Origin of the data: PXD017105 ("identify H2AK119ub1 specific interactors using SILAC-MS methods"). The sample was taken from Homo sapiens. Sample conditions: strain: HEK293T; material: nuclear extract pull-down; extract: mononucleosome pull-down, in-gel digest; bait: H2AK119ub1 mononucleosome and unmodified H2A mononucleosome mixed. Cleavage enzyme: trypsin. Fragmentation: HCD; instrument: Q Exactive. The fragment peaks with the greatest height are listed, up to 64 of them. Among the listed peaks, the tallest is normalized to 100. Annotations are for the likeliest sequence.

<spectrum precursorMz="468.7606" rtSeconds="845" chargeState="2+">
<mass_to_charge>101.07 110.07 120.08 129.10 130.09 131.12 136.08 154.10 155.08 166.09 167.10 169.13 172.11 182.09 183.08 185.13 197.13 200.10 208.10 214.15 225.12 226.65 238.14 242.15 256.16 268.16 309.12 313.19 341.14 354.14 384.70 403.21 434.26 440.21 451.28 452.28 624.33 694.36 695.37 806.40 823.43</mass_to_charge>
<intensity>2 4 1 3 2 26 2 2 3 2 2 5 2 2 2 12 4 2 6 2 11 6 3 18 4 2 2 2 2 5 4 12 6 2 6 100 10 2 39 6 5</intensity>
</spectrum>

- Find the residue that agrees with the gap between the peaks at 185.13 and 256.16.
  The spacing of 71.03 matches alanine (A), whose residue mass is 71.04.

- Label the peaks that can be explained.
  m/z 101.07: Q immonium
m/z 169.13: internal-PV-CO
m/z 172.11: internal-QA-CO
m/z 185.13: y1
m/z 197.13: internal-PV
m/z 200.10: internal-QA
m/z 214.15: a2
m/z 225.12: b2-NH3
m/z 226.65: y4 2+
m/z 242.15: b2
m/z 256.16: y2
m/z 268.16: internal-PVA
m/z 313.19: b3
m/z 341.14: internal-AGDP
m/z 403.21: y8-H2O 2+
m/z 452.28: y4
m/z 624.33: y6
m/z 695.37: y7
m/z 806.40: y8-NH3
m/z 823.43: y8

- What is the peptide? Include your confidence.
  IQAGDPVAR(+10.01) [almost certain, 99%]

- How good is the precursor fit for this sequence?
  With a calculated m/z of 468.7605, the error comes to +0.3 ppm.

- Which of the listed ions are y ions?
  y1, y2, y4, y6, y7 and y8.

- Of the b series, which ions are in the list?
  b2 and b3.

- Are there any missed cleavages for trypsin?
  None.